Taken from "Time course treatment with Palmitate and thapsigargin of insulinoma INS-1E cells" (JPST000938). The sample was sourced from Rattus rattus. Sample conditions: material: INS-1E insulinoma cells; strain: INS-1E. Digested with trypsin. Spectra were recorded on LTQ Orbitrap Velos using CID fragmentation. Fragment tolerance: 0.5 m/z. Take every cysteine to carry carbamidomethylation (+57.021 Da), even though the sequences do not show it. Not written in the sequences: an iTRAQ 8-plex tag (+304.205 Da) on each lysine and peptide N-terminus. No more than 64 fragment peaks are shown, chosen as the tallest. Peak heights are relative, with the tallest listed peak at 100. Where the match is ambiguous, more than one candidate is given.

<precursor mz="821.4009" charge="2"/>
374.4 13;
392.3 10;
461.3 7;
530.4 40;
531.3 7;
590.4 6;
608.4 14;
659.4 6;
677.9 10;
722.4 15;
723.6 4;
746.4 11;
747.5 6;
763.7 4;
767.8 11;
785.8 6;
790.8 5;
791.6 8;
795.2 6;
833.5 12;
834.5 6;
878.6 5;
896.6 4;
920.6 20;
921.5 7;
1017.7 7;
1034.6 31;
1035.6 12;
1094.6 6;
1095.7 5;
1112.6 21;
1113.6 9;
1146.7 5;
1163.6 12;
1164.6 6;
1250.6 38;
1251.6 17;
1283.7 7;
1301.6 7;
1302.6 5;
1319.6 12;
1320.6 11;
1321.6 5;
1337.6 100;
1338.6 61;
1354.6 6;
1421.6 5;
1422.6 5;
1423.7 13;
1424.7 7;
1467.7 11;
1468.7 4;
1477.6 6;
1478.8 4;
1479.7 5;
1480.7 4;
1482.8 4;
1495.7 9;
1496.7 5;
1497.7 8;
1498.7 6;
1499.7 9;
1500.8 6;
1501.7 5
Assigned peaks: 530.4 -> y5, 659.4 -> y6 +E, 746.4 -> y7 +S, 833.5 -> y8 +S, 920.6 -> y9 +S, 1034.6 -> y10 +N, 1163.6 -> y11 +E, 1250.6 -> y12 +S, 392.3 -> b1 +S, 608.4 -> b3 +SE, 722.4 -> b4 +N, 896.6 -> b6 +SS, 1112.6 -> b8 +SE, 1283.7 -> b10 +GN, 1354.6 -> b11 +A, 1467.7 -> b12 +L, 461.3 -> b2-H2O, 590.4 -> b3-H2O, 878.6 -> b6-H2O, 1094.6 -> b8-H2O, 1337.6 -> b11-NH3, 531.3 -> y5 isotope, 723.6 -> b4 isotope, 747.5 -> y7 isotope, 834.5 -> y8 isotope, 921.5 -> y9 isotope, 1035.6 -> y10 isotope, 1113.6 -> b8 isotope, 1164.6 -> y11 isotope, 1251.6 -> y12 isotope, 1338.6 -> b11-NH3 isotope, 1468.7 -> b12 isotope
First choice: SSENSSSEGNALR (confident, 99%)
Mods: only the fixed ones | Calculated monoisotopic mass: 1640.7909 Da | Precursor mass error: -2.2 ppm | Bond coverage: 11 of 12 | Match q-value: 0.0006 | Source protein: Guanine nucleotide exchange factor DBS (Mcf2l, Q63406) | Location: 588-600